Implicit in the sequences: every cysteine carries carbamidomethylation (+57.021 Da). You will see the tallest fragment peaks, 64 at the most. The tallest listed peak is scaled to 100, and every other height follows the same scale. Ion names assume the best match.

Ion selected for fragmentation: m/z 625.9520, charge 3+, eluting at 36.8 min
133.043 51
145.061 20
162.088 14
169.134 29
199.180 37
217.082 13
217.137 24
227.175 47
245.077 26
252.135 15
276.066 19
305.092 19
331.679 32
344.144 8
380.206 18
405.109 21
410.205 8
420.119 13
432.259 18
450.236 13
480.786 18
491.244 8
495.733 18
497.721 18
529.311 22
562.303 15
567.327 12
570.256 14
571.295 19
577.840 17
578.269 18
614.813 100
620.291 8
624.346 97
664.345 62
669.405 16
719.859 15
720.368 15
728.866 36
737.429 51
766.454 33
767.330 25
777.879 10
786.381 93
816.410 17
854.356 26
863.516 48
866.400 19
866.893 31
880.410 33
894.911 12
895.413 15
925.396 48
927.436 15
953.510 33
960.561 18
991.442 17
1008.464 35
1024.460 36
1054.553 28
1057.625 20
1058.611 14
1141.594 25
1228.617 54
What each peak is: {"y4": 567.327, "y5": 624.346, "y6": 737.429, "y8": 953.510, "y9": 1054.553, "y10": 1141.594, "y10^2": 571.295, "y11": 1228.617, "y11^2": 614.813, "y12^2": 664.345, "y13^2": 728.866, "y14^2": 786.381, "y15^2": 866.400, "y16^2": 894.911, "b2": 145.061, "b3": 305.092, "b4": 420.119, "y13-H2O^2": 719.859, "SE internal": 217.082, "DE internal": 245.077, "CD internal": 276.066, "DEV internal": 344.144, "CDE internal": 405.109, "imm C(cam)": 133.043, "y16^2 iso1": 895.413}
First choice: SGCDEVSSTSEIGTRYK
ID confidence: almost certain, 99%
Modified residues: only the fixed ones; Elemental formula: C75H122N22O32S; Protein: Zinc finger protein 106 (ZNF106, Q9H2Y7); Position in protein: 1470-1486; Species: Homo sapiens; Neutral mass: 1874.834 Da; Residues the ladder does not order: S10-E11, T14-K17

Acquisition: The sample derives from Homo sapiens. Enzyme used for proteolysis: trypsin. MS/MS fragmentation: HCD.